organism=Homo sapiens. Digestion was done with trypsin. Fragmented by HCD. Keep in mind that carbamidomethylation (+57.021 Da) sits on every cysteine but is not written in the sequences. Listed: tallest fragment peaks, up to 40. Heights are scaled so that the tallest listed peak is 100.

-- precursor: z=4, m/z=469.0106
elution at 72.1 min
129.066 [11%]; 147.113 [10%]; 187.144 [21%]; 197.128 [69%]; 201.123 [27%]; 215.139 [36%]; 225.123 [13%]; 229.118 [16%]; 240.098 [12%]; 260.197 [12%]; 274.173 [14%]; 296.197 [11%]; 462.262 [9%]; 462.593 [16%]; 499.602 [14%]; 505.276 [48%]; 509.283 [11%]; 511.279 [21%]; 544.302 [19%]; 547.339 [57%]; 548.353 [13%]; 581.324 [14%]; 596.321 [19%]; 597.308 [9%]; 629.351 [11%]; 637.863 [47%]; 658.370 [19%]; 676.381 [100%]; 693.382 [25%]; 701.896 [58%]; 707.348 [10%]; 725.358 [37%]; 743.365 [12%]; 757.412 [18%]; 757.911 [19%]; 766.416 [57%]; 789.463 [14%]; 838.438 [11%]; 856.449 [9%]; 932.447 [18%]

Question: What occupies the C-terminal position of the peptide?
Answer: Lysine (K)

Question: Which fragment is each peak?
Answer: 676.381 is y5 | 701.896 is y11^2 | 547.339 is y4 | 766.416 is y12^2 | 637.863 is y10^2 | 215.139 is a2 | 201.123 is SI internal | 693.382 is y11-NH3^2 | 511.279 is y12^3 | 757.911 is y12-H2O^2 13C | 658.370 is y5-H2O | 544.302 is y13^3 | 757.412 is y12-H2O^2 | 229.118 is VE internal | 274.173 is y4^2 | 789.463 is y6 | 581.324 is y9^2 | 225.123 is b2-H2O | 260.197 is y2 | 629.351 is y10-NH3^2 | 147.113 is y1

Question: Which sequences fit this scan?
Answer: ELVEQLRESIEMRLK (confidence 99%)

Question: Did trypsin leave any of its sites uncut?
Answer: The peptide has 2, after R7 and R13.